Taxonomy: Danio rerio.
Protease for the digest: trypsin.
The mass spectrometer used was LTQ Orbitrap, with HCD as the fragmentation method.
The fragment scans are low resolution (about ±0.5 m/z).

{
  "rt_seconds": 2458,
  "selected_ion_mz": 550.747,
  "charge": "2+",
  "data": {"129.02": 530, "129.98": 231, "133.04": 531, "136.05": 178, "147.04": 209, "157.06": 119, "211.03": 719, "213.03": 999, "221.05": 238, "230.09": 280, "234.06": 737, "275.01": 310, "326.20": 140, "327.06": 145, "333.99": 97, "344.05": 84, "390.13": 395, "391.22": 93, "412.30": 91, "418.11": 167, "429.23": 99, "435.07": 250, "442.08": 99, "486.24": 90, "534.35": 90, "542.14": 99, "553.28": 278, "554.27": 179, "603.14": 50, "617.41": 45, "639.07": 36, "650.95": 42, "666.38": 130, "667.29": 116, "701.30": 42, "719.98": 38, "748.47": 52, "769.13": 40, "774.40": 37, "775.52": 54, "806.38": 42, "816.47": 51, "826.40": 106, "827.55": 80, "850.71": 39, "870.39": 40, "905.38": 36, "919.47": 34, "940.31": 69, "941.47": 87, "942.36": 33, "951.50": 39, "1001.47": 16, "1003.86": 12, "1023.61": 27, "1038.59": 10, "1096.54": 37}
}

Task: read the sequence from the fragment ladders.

For precursor m/z 550.747 and charge 2+: neutral mass 1099.479 Da.

y series, reading in from the C-terminus, initial value water plus a proton (19.018):
y1 147.04: +128.02 = K/Q
y2 234.06: +87.02 = S
y? 390.13: +156.07 = a mass that would fit R, or G + V
y? 553.28: +163.15 = Y
y? 666.38: +113.10 = L/I
y? 826.40: +160.02 = C(+57.02)
y? 940.31: +113.91 = N
Difference between MH+ and the last y ion: 160.18 = C(+57.02)

b series, N-terminal residue first, counted from a proton (1.007):
b2 275.01: +274.00 = a mass that would fit C(+57.02) + N, or H + H
b3 435.07: +160.06 = C(+57.02)

What the steps support is C[+57.0215]NC[+57.0215]LY<gap 156.07>S(K/Q); they leave the rest open. L = Leu or Ile.

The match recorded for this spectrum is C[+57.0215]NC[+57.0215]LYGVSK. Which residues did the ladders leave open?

GV accounts for the 156.07 gap (calc. 156.090).
The whole peptide comes to 1099.479 Da, against 1099.479 measured.

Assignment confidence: 0.99
Assigned peaks: 129.02 is y1-H2O, 133.04 is a1, 136.05 is imm Y, 147.04 is y1, 234.06 is y2, 275.01 is b2, 333.99 is y6++, 390.13 is y4, 391.22 is y4 iso1, 418.11 is b3-NH3, 435.07 is b3, 553.28 is y5, 666.38 is y6, 826.40 is y7, 940.31 is y8